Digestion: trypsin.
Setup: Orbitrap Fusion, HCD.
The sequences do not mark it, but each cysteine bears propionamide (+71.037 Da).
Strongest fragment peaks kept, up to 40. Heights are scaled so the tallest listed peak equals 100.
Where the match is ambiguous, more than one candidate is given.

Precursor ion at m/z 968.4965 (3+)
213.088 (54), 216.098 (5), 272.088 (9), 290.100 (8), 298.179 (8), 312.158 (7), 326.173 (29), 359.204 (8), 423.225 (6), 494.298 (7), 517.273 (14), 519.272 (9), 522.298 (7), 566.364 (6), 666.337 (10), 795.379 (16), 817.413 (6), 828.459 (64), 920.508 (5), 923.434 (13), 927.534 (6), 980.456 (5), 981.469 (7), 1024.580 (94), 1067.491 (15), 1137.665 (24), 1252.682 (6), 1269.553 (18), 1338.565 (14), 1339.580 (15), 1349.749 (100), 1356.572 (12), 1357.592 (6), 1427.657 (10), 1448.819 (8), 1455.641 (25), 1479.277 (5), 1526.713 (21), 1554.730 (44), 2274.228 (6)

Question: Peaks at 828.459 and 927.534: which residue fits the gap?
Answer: Subtraction gives 99.075, which matches the residue mass of valine (V) (99.068).

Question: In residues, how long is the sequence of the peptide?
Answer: Its length is 27 residues.

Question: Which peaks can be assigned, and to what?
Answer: 359.204 = y3 | 517.273 = y5 | 828.459 = y8 | 927.534 = y9 | 1024.580 = y10 | 1137.665 = y11 | 1252.682 = y12 | 1349.749 = y13 | 1448.819 = y14 | 519.272 = b4 | 666.337 = b5 | 795.379 = b6 | 923.434 = b7 | 980.456 = b8 | 1067.491 = b9 | 1269.553 = b11 | 1356.572 = b12 | 1455.641 = b13 | 1554.730 = b14 | 1338.565 = b12-H2O | 1339.580 = b12-NH3 | 1427.657 = a13 | 213.088 = PD internal | 216.098 = SQ internal | 272.088 = SSD-H2O internal | 290.100 = SSD internal | 298.179 = VPT internal | 312.158 = VPD internal | 326.173 = PDL internal | 423.225 = PDLP internal

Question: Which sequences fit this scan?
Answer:
1. RSQFFEQGSSDSVVPDLPVPTISAPSR (confidence 0.99)

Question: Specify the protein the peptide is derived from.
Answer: LIM domain only protein 7 (LMO7, Q8WWI1), residues 1196 to 1222.

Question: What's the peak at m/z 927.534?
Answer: You are looking at y9 at m/z 927.534, which corresponds to the last 9 residues (VPTISAPSR), charge 1+.

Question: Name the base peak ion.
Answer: mz=1349.749; ion=y13; description=the last 13 residues (PDLPVPTISAPSR), charge 1+

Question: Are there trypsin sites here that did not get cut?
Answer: 1 skipped, after R1.